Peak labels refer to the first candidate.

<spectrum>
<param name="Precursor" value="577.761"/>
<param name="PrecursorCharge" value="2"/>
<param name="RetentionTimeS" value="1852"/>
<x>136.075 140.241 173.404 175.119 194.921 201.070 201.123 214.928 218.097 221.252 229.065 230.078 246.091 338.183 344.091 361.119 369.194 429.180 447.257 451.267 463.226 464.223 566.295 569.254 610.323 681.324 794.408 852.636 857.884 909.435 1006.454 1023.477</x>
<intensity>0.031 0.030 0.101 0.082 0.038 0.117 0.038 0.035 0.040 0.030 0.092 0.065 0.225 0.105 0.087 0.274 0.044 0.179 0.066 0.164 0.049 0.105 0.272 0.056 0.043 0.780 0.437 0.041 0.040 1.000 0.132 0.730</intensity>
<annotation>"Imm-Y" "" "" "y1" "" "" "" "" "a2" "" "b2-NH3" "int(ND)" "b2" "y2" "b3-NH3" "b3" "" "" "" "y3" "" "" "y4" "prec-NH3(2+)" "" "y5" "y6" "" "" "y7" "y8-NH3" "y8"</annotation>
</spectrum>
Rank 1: MNDLDDLYR
Estimated confidence: confident, 99%
Modified residues: none; Elemental formula: C48H75N13O18S; Monoisotopic mass: 1153.5074 Da; Bonds covered: 8 of 8; Protein: Zinc-dependent sulfurtransferase SufU (sufU, A0A0D8FY45); Location: 1-9; Species: Ferrimicrobium acidiphilum; Observed mass: 1153.507 Da; Residues the ladder does not order: none

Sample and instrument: Organism of origin: Ferrimicrobium acidiphilum DSM 19497. Experimental condition: strain: DSM 19497; material: cells. Digestion of the proteins employed trypsin. Acquired on Orbitrap Fusion with HCD.